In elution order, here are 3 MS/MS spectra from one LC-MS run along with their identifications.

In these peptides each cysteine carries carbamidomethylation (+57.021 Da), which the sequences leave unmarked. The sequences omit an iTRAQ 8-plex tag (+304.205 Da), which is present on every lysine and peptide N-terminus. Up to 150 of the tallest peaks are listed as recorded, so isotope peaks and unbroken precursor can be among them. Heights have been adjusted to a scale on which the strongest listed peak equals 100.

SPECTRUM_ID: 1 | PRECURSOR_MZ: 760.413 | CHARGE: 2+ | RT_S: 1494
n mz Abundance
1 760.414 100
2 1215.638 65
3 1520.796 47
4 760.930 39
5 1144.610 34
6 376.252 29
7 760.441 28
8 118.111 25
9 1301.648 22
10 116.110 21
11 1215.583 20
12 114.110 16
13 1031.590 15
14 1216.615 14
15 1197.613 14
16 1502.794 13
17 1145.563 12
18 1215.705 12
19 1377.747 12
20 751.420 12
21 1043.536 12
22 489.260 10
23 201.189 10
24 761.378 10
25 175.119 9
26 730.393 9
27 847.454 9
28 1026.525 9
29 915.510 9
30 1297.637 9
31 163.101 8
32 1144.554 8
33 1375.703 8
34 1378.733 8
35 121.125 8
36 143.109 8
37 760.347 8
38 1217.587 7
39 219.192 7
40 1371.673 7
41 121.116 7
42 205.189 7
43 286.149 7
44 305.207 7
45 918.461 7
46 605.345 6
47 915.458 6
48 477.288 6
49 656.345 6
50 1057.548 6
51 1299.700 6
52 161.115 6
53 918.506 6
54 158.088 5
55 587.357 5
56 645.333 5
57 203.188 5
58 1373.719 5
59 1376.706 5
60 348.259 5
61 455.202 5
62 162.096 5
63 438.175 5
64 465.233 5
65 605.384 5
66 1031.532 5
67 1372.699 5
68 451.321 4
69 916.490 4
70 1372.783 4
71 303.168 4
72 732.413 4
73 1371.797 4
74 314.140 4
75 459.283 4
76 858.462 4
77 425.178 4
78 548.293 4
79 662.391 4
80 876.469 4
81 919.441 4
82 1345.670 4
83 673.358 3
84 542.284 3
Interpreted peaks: 175.119 [y1+], 489.260 [y3+], 730.393 [y6+], 858.462 [y7+], 1043.536 [y9+], 1144.610 [y10+], 376.252 [b1+], 477.288 [b2+], 605.345 [b3+], 662.391 [b4+], 847.454 [b6+], 918.506 [b7+], 1031.590 [b8+], 286.149 [y2-NH3+], 656.345 [y5-NH3+], 1026.525 [y9-NH3+], 459.283 [b2-H2O+], 587.357 [b3-H2O+], 348.259 [a1+], 751.420 [p-H2O++], 114.110 [tag reporter], 116.110 [tag reporter], 118.111 [tag reporter], 121.116 [tag reporter]
Candidates: {"ATQGQGAIWQR": "confident, 99%"}
Chemical formula: C59[13C]7H106N21[15N]O19 | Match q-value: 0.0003

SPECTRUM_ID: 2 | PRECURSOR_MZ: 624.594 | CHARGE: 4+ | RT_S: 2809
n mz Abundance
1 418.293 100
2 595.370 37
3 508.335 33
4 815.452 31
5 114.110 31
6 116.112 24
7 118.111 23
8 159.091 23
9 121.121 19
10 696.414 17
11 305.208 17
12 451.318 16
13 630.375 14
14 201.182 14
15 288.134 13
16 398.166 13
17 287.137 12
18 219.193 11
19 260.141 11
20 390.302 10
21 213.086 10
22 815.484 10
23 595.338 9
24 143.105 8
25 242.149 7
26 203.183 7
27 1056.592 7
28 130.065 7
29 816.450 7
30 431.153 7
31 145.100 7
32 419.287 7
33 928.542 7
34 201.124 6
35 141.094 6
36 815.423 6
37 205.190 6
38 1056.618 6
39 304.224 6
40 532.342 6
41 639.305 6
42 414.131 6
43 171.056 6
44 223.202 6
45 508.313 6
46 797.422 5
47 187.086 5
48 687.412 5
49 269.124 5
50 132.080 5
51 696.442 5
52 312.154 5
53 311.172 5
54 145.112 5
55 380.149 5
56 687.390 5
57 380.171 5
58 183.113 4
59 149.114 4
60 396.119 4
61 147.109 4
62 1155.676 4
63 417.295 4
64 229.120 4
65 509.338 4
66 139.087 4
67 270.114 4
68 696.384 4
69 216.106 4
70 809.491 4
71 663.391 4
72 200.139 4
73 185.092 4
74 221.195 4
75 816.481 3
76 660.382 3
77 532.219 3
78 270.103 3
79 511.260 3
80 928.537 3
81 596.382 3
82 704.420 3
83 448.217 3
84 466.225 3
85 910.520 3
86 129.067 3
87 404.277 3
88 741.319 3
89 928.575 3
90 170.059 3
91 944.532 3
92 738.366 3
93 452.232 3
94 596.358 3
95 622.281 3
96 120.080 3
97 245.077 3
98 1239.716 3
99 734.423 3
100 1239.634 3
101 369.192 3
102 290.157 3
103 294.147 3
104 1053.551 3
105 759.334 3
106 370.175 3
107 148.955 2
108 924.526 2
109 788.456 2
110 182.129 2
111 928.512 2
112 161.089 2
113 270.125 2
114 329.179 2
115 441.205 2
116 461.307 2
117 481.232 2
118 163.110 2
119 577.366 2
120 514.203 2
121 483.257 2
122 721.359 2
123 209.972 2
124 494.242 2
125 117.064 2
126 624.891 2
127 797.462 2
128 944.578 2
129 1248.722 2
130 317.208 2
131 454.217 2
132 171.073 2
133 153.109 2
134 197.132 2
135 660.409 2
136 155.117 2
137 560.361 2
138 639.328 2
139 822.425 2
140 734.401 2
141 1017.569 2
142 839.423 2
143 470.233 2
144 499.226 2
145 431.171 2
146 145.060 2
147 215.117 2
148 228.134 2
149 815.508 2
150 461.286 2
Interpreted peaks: 451.318 [y1+], 508.335 [y2+], 595.370 [y3+], 696.414 [y4+], 809.491 [y5+], 924.526 [y6+], 1053.551 [y7+], 1239.634 [y8+], 418.293 [b1+], 630.375 [b3+], 687.390 [b4+], 815.452 [b5+], 928.542 [b6+], 1056.592 [b7+], 1155.676 [b8+], 577.366 [y3-H2O+], 910.520 [b6-H2O+], 390.302 [a1+], 117.064 [SG-CO internal], 145.060 [SG internal], 183.113 [VT-H2O internal], 185.092 [PD-CO internal], 200.139 [QV-CO internal], 201.124 [VT internal], 213.086 [PD internal], 228.134 [QV internal], 242.149 [QL internal], 245.077 [ED internal], 288.134 [TW internal], 311.172 [QVT-H2O internal], 329.179 [QVT internal], 398.166 [PDGQ internal], 431.153 [WED internal], 639.305 [PDGQLQ internal], 159.091 [imm(W)], 305.208 [whole tag], 114.110 [tag reporter], 116.112 [tag reporter], 118.111 [tag reporter], 121.121 [tag reporter], 509.338 [y2+ isotope], 816.450 [b5+ isotope]
Candidates: {"LPDGQLQVTWEDLTSGK": "confident, 99%"}
Chemical formula: C97[13C]14H179N27[15N]2O35 | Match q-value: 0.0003

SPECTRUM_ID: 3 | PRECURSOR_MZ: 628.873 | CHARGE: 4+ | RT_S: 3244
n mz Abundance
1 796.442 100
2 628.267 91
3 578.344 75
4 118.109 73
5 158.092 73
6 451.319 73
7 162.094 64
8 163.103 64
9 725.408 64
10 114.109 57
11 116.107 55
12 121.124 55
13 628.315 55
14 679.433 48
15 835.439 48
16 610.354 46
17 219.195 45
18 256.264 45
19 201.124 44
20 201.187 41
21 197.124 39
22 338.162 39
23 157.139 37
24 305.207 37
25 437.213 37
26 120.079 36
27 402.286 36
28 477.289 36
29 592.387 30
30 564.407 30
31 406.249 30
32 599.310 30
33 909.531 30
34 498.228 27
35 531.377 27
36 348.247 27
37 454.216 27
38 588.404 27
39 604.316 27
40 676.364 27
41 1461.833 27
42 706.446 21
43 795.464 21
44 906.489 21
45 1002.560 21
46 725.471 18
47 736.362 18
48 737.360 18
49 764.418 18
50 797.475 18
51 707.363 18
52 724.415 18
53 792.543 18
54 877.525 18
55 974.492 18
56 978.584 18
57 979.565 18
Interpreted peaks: 451.319 [y1+], 564.407 [y2+], 679.433 [y3+], 477.289 [b2+], 578.344 [b3+], 725.408 [b4+], 796.442 [b5+], 909.531 [b6+], 1461.833 [b11-NH3+], 114.109 [tag reporter], 116.107 [tag reporter], 118.109 [tag reporter]
Candidates: {"TATFAISILQQIELDLK": "confident, 99%"}
Chemical formula: C101[13C]14H194N26[15N]2O33 | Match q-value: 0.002

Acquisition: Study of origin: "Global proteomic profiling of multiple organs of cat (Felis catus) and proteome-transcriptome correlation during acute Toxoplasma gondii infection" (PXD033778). The sample material stems from Felis catus. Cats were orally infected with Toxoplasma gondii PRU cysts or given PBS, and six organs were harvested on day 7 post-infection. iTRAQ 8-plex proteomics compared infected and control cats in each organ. Sample details: time: 7 days post-infection. enzyme=trypsin. Spectra from TripleTOF 5600.